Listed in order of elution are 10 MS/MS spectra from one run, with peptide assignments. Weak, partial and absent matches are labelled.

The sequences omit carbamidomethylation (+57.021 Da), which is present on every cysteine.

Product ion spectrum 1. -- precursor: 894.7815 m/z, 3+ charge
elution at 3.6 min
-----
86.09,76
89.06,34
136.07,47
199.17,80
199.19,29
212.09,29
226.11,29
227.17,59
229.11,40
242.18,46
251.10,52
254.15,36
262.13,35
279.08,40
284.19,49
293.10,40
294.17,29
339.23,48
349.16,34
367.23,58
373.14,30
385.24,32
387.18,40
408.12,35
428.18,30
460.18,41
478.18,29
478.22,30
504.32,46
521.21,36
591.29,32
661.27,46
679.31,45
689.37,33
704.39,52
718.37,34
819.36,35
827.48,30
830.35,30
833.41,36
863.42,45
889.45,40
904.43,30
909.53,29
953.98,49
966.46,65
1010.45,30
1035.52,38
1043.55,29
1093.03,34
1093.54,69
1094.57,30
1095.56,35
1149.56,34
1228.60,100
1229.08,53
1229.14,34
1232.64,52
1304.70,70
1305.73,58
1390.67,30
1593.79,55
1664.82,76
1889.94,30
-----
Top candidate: LLGTLDYKNACEPLKFDLLESDK
Confidence in the match: 99%
Not ruled out: n/a
Fragment ions: 367.23 b4-H2O, 478.22 y4, 591.29 y5, 704.39 y6, 953.98 y16++, 1035.52 y17++, 1093.03 y18++, 1093.54 y18++ iso1, 1094.57 y9, 1149.56 y19++, 1228.60 y21++, 1304.70 y11, 1593.79 y13, 1664.82 y14, 1889.94 y16-NH3

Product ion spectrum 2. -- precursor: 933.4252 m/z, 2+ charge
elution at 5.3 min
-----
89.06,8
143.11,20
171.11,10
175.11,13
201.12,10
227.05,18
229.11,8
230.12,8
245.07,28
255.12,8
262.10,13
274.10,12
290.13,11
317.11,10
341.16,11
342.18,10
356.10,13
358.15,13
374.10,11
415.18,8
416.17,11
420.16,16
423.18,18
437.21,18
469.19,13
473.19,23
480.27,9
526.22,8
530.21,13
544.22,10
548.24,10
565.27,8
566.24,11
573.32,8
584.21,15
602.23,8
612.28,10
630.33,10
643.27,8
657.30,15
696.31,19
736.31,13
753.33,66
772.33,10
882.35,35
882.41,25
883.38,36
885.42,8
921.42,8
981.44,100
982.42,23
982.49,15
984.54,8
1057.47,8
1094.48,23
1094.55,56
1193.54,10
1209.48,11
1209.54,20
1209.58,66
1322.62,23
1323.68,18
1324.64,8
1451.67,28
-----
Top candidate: DEIGDLANEFDNCILK
Confidence in the match: 30%
Not ruled out: n/a
Fragment ions: 245.07 b2, 358.15 b3, 415.18 b4, 530.21 b5, 612.28 y10++, 630.33 y5-NH3, 696.31 b7-H2O, 1451.67 y12

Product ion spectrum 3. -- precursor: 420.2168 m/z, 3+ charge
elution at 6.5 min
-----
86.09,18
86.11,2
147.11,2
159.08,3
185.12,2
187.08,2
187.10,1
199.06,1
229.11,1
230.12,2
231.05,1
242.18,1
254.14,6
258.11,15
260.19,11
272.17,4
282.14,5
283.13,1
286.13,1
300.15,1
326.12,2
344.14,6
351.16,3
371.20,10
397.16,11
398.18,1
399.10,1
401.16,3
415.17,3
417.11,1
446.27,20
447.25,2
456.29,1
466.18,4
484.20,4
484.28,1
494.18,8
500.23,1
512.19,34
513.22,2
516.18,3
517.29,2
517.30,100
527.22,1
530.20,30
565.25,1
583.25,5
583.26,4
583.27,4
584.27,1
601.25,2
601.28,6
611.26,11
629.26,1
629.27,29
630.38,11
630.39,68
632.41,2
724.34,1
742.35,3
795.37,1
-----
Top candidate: EGLDDVIAWIK
Confidence in the match: 90%
Not ruled out: n/a
Fragment ions: 86.09 imm(L/I), 282.14 b3-H2O, 300.15 b3, 397.16 b4-H2O, 401.16 internal GLDD, 415.17 b4, 446.27 y3, 484.28 internal IAWI, 512.19 b5-H2O, 517.30 y4, 530.20 b5, 601.28 a6, 611.26 b6-H2O, 629.27 b6, 630.39 y5, 724.34 b7-H2O, 742.35 b7, 795.37 b8-H2O

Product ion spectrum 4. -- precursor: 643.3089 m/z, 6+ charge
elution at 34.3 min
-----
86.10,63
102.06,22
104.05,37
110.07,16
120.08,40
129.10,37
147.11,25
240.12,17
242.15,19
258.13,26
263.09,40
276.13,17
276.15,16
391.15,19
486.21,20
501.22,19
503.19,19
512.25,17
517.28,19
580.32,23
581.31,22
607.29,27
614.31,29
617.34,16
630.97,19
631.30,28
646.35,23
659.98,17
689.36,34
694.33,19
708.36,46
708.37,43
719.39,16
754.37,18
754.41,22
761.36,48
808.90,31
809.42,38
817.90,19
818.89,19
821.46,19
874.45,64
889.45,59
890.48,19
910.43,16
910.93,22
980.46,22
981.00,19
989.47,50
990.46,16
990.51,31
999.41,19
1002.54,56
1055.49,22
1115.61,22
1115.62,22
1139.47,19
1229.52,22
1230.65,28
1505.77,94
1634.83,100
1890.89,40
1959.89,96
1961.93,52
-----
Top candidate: KGVSAHQITTGEACHLEASMIEGAFDLLKNEGALEK
Confidence in the match: 60%
Not ruled out: n/a
Fragment ions: 86.10 imm(L/I), 104.05 imm(M), 120.08 imm(F), 276.15 y2, 580.32 b6, 607.29 b17+++, 630.97 b18+++, 631.30 b18+++ iso1, 659.98 b19+++, 708.37 b7, 808.90 y15-NH3++, 821.46 b8, 910.43 b17++, 910.93 b17++ iso1, 980.46 b19-H2O++, 989.47 b19++, 1890.89 b18, 1959.89 b19-H2O

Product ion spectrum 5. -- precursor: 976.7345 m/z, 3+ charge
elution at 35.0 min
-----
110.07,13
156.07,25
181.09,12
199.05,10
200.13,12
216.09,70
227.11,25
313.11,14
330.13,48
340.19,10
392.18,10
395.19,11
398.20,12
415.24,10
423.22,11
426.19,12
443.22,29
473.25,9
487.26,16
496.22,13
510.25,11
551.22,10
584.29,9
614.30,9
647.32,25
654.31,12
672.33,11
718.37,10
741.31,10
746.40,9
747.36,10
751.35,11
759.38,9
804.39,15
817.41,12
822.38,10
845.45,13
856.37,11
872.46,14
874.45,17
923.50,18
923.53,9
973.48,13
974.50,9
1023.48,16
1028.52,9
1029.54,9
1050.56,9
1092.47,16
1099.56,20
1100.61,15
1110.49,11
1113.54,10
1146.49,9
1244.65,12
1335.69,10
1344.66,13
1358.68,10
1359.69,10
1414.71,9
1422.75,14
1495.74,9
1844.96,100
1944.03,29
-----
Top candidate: unidentified

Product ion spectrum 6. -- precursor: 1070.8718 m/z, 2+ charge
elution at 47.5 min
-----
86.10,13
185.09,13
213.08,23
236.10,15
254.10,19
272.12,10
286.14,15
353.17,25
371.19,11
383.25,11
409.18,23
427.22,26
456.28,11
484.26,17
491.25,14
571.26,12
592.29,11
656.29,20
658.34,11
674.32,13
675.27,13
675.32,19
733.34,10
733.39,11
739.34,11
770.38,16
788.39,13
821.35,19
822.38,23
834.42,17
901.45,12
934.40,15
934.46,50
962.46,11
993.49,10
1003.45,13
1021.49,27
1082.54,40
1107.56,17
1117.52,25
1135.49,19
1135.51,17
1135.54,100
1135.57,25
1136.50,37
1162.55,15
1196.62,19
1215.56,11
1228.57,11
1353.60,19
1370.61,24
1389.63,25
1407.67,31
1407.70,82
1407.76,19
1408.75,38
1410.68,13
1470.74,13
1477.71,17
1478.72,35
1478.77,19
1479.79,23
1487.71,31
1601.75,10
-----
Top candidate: unknown

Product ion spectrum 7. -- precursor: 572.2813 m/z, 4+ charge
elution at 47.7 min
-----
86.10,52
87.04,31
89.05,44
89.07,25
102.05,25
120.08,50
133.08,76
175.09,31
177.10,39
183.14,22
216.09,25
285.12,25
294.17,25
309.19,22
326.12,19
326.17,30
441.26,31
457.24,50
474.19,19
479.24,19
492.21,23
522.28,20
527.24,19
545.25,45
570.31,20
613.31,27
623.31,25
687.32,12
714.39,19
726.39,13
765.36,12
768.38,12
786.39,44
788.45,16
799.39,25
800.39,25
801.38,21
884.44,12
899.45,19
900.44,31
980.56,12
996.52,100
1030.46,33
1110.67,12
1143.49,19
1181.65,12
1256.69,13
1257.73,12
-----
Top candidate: TTDNLLENEFLPLDTIYFK
Confidence in the match: 75%
Not ruled out: TTDNLLENEFLPLDTLYFK (prob. 15%)
The I/L forms fit the peaks equally well.
Fragment ions for the first candidate: 86.10 imm(L/I), 120.08 imm(F), 457.24 y3, 527.24 b5-H2O, 545.25 b5, 768.38 y6-H2O, 786.39 y6, 996.52 y8, 1030.46 b9, 1256.69 y10

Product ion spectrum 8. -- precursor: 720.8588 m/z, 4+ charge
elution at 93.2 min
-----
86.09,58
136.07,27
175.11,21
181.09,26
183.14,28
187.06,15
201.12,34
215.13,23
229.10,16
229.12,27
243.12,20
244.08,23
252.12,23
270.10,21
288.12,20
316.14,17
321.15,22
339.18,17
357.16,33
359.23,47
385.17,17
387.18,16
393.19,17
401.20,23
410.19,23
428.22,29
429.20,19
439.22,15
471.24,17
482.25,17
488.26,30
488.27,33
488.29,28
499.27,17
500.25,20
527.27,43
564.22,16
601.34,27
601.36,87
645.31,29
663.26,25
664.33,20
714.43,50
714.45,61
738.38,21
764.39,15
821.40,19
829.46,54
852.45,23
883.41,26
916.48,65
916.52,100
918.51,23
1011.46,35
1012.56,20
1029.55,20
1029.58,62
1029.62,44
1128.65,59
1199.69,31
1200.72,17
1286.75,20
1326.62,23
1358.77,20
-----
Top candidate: VGETLYYGAGAGGEPTASAVISDIIEIAR
Confidence in the match: 90%
Not ruled out: n/a
Fragment ions: 86.09 imm(L/I), 359.23 y3, 387.18 b4, 471.24 internal DIIE, 488.27 y4, 601.36 y5, 645.31 b6-H2O, 714.45 y6, 829.46 y7, 883.41 b8, 916.52 y8, 1011.46 b10, 1012.56 y9-NH3, 1029.58 y9, 1128.65 y10, 1199.69 y11, 1286.75 y12

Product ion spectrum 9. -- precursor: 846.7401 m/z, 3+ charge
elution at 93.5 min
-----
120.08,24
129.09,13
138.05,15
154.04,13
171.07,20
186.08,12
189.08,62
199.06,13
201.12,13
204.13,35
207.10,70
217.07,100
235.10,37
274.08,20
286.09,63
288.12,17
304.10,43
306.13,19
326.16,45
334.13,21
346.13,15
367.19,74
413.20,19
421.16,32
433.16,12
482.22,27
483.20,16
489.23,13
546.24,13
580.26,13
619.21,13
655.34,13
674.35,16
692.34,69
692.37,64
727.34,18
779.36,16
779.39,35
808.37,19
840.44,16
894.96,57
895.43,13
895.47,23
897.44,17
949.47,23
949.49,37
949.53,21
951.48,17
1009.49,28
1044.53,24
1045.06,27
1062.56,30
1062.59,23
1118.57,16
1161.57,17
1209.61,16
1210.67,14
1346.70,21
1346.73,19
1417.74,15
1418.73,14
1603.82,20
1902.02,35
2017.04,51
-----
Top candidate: SDSFADIGQSIAHFLGLSPLDYGK
Confidence in the match: 90%
Not ruled out: n/a
Fragment ions: 482.22 y4, 674.35 y6-H2O, 692.37 y6, 779.39 y7, 949.49 y9, 949.53 y18-H2O++, 1062.59 y10, 1346.70 y12, 1417.74 y13

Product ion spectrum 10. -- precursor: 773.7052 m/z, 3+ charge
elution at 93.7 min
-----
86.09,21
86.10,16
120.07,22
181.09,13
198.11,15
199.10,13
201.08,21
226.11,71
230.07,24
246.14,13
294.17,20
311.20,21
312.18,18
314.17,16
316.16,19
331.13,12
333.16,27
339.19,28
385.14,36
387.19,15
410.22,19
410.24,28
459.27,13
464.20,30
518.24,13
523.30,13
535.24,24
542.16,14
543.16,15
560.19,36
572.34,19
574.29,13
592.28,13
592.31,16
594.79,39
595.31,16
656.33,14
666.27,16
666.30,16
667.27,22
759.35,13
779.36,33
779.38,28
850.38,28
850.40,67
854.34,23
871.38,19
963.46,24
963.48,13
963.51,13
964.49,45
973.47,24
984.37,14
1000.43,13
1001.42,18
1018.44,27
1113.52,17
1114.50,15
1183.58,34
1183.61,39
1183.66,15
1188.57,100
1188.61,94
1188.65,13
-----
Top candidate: DNDNTPTLFLPQIALMAMGEK
Confidence in the match: 90%
Not ruled out: n/a
Fragment ions: 230.07 b2, 316.16 y3-NH3, 410.24 internal PQIA, 518.24 y5-NH3, 543.16 b5-NH3, 560.19 b5, 572.34 internal PTLFL, 666.30 y6, 779.38 y7, 850.40 y8, 854.34 b8-NH3, 871.38 b8, 963.51 y9, 1000.43 b9-H2O, 1001.42 b9-NH3, 1018.44 b9, 1113.52 b10-H2O, 1114.50 b10-NH3, 1188.61 y11

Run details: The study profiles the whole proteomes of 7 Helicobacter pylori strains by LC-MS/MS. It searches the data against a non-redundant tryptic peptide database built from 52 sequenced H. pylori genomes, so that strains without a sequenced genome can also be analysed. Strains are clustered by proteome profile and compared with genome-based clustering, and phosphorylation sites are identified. The sample: organism: Helicobacter pylori. Protease: trypsin.